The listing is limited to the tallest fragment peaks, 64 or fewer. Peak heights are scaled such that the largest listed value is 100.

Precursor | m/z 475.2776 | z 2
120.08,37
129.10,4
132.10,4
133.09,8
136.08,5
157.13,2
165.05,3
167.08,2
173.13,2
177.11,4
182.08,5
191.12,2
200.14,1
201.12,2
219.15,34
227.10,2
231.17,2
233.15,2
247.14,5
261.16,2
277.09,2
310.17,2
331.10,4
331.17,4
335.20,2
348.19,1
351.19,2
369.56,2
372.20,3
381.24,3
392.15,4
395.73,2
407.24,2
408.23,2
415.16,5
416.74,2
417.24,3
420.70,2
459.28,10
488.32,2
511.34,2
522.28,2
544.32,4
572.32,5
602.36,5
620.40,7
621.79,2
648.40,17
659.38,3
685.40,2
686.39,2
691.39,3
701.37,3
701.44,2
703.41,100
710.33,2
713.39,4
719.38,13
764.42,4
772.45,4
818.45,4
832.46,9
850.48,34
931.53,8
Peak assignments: 132.10 -> y1 +L, 231.17 -> y2 +V, 488.32 -> y4 +RT, 602.36 -> y5 +N, 703.41 -> y6 +T, 850.48 -> y7 +F, 247.14 -> b2 +VF, 348.19 -> b3 +T, 719.38 -> b6 +NRT, 818.45 -> b7 +V, 685.40 -> y6-H2O, 686.39 -> y6-NH3, 832.46 -> y7-H2O, 416.74 -> y7-H2O(2+), 351.19 -> b6-H2O(2+), 219.15 -> a2, 691.39 -> a6, 173.13 -> internal TV-CO, 201.12 -> internal TV, 372.20 -> internal TNR, 120.08 -> Imm-F
Rank 1: VFTNRTVL 99%
Modifications: none; Theoretical neutral mass: 948.5393 Da; Precursor mass error: +1.5 ppm; Explained intensity: 63%; Cleavages seen: 6 of 7; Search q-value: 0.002; Protein match: Protein-lysine N-methyltransferase EEF2KMT (EEF2KMT, Q96G04); Protein positions: 155-162; Taxon: Homo sapiens; Measured neutral mass: 948.541 Da

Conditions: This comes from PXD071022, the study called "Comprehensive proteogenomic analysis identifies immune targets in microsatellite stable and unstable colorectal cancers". Sample organism: Homo sapiens. Experimental condition: material: primary tumor tissue (colon); clinical group: colorectal adenocarcinoma; extract: HLA class I peptides (W6/32 immunoprecipitation). Take into account that no protease digestion was applied to these peptides. The instrument used was Orbitrap Ascend.